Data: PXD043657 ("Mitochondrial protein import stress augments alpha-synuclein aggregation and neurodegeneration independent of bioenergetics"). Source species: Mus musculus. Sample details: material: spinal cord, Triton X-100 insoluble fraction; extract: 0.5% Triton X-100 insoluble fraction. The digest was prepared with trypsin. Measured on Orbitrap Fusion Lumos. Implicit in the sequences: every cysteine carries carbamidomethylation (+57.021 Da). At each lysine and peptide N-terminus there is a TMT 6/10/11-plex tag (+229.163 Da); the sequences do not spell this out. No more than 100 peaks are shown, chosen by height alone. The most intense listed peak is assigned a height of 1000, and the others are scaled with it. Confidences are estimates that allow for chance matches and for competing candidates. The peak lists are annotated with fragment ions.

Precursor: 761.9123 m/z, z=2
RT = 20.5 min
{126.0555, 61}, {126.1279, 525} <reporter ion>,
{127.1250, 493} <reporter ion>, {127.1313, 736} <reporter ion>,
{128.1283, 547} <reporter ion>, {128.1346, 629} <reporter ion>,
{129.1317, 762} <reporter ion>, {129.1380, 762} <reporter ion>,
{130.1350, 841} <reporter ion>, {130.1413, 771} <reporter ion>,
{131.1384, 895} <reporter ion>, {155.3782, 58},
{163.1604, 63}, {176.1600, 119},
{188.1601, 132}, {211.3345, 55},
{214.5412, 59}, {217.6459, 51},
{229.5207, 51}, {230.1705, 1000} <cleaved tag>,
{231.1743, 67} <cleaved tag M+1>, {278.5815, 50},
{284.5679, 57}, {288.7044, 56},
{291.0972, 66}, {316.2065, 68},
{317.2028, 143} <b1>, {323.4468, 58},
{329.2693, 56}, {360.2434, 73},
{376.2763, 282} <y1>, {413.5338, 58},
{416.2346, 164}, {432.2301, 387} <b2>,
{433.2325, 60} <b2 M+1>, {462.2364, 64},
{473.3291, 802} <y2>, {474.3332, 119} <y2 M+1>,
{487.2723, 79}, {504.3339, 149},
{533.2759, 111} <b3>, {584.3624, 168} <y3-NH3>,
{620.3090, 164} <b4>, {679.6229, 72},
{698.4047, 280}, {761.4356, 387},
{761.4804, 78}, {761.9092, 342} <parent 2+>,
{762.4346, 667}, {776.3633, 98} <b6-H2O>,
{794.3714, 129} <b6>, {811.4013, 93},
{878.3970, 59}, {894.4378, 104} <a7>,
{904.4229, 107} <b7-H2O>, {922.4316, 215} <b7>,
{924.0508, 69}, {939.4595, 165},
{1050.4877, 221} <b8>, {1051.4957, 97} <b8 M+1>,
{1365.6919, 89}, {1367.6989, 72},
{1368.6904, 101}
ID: SDTSSSQQPK (99%)
Modified residues: only the fixed ones
Molecular formula: C57[13C]8H109N15[15N]2O24
Theoretical neutral mass: 1521.8040 Da
Precursor error: +3.9 ppm
Explained intensity: 75%
Bond coverage: 8 of 9
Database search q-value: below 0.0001
Protein: Protein piccolo (Pclo, Q9QYX7)
Location: 1282-1291
Taxon: Mus musculus
Order taken from the database: none